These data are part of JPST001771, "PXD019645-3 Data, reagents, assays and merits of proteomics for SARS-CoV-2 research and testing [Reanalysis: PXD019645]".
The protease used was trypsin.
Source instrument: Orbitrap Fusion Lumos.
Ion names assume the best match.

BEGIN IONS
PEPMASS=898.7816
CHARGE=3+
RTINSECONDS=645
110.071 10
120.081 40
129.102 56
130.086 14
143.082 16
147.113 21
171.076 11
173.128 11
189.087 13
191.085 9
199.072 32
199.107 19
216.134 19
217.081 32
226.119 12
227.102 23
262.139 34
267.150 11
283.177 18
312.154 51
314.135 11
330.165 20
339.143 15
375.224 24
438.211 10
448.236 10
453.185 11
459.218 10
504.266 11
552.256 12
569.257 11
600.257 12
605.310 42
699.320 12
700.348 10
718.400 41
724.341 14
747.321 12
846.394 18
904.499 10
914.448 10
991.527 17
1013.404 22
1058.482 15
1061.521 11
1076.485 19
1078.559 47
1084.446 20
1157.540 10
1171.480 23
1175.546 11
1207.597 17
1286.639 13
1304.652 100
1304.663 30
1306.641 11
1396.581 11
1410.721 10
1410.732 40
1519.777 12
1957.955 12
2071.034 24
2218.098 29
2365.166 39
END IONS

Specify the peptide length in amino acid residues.
It contains 24 residues.

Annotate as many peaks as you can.
147.113 is y1 | 262.139 is y2 | 375.224 is y3 | 504.266 is y4 | 605.310 is y5 | 718.400 is y6 | 904.499 is y8 | 991.527 is y9 | 1078.559 is y10 | 1207.597 is y11 | 1304.663 is y12 | 1519.777 is y14 | 2071.034 is y19 | 2218.098 is y20 | 2365.166 is y21 | 217.081 is b2 | 330.165 is b3 | 1076.485 is b9 | 1175.546 is b10 | 129.102 is y1-H2O | 130.086 is y1-NH3 | 1061.521 is y10-NH3 | 1286.639 is y12-H2O | 199.072 is b2-H2O | 312.154 is b3-H2O | 459.218 is b4-H2O | 1058.482 is b9-H2O | 1157.540 is b10-H2O | 189.087 is a2 | 199.107 is int(PE-CO) | 216.134 is int(SK) | 227.102 is int(PE) | 314.135 is int(PES) | 339.143 is int(NSH) | 438.211 is int(SHNV) | 453.185 is int(NSHN) | 110.071 is immonium H | 120.081 is immonium F

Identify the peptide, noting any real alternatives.
ESIFFNSHNVSKPESSSVLTELDK
Certainty: very high

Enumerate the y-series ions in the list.
y1, y2, y3, y4, y5, y6, y8, y9, y10, y11, y12, y14, y19, y20 and y21.

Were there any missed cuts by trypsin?
No, none.

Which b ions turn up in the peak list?
b2, b3, b9 and b10.

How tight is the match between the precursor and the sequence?
Compared with the calculated m/z (898.7801), the error amounts to +1.7 ppm.